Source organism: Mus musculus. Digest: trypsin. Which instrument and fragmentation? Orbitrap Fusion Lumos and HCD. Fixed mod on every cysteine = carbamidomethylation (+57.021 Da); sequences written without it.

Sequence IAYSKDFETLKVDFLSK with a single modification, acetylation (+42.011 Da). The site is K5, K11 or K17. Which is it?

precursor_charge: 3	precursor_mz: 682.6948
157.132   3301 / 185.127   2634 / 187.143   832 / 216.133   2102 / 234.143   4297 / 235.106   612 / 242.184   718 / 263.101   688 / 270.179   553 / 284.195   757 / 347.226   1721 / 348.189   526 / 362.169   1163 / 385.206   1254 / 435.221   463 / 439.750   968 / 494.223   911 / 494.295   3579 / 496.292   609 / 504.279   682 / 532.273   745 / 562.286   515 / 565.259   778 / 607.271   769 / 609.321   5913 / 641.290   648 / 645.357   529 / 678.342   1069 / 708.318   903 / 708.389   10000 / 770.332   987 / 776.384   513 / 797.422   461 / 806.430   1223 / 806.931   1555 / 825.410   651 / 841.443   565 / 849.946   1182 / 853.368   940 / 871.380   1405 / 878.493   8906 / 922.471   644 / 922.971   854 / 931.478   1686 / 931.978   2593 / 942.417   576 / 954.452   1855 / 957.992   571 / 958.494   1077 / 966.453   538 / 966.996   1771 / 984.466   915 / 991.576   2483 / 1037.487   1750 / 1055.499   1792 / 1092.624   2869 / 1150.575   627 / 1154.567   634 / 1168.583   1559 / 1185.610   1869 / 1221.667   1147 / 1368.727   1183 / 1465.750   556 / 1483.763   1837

The site turns out to be K11: IAYSKDFETLK(+42.01)VDFLSK. Ion(s) y7 at 878.493, y8 at 991.576 and y9 at 1092.624: match for K11, no match for K5. ion(s): y2 at 234.143, y5 at 609.321 and y6 at 708.389 | fits: K11 | does not fit: K17.

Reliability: high
Fragment assignments: {"234.14": "y2", "347.23": "y3", "494.30": "y4", "609.32": "y5", "708.39": "y6", "878.49": "y7", "439.75": "y7^2", "991.58": "y8", "496.29": "y8^2", "1092.62": "y9", "1221.67": "y10", "1368.73": "y11", "1483.76": "y12", "806.43": "y13^2", "849.95": "y14^2", "931.48": "y15^2", "967.00": "y16^2", "185.13": "b2", "348.19": "b3", "435.22": "b4", "678.34": "b6", "825.41": "b7", "954.45": "b8", "1055.50": "b9", "1168.58": "b10", "216.13": "y2-H2O", "1465.75": "y12-H2O", "797.42": "y13-H2O^2", "922.47": "y15-H2O^2", "922.97": "y15-NH3^2", "957.99": "y16-H2O^2", "1037.49": "b9-H2O", "1150.58": "b10-H2O", "157.13": "a2", "235.11": "int. AY", "242.18": "int. K(+42.01)V-CO", "263.10": "int. DF", "270.18": "int. K(+42.01)V", "284.20": "int. LK(+42.01)", "362.17": "int. VDF", "385.21": "int. K(+42.01)VD", "494.22": "int. YSKD", "532.27": "int. K(+42.01)VDF", "806.93": "y13^2 13C", "931.98": "y15^2 13C", "958.49": "y16-H2O^2 13C"}